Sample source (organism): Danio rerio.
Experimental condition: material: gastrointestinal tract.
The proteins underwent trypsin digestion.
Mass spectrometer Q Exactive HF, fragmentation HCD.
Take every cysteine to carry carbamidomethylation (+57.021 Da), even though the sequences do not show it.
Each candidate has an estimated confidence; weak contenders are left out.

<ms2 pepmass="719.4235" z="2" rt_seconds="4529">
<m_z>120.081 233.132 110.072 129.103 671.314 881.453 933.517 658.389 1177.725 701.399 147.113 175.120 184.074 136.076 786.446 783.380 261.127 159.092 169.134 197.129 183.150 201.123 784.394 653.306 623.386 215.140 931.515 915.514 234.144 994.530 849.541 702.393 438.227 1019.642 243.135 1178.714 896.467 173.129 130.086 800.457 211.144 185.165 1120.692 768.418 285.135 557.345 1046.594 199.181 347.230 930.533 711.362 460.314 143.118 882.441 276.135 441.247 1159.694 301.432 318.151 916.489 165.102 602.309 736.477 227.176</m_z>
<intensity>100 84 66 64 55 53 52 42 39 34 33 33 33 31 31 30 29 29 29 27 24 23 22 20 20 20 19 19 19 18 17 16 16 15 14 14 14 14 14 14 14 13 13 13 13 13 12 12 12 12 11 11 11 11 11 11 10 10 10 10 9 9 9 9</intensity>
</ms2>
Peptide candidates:
  M[Oxidation]LGTGLLLYLLSK - 99%
Mods: oxidation on M1; Precursor error: +0.8 ppm; Explained intensity: 31%; Bond coverage: 10 of 12; Source protein: ATP synthase subunit b (atp5pb, Q5XJJ3); Observed mass: 1436.832 Da; Peptide ends: one end was not made by the enzyme
Peak assignments: y1-H2O at 129.103, y1-NH3 at 130.086, Y immonium at 136.076, y1 at 147.113, b2-CH4SO at 197.129, a2 at 233.132, y2 at 234.144, b2 at 261.127, b3 at 318.151, y3 at 347.230, y4 at 460.314, y5 at 623.386, b7 at 702.393, y7 at 849.541, y9 at 1019.642, y10 at 1120.692, y11-H2O at 1159.694, y11 at 1177.725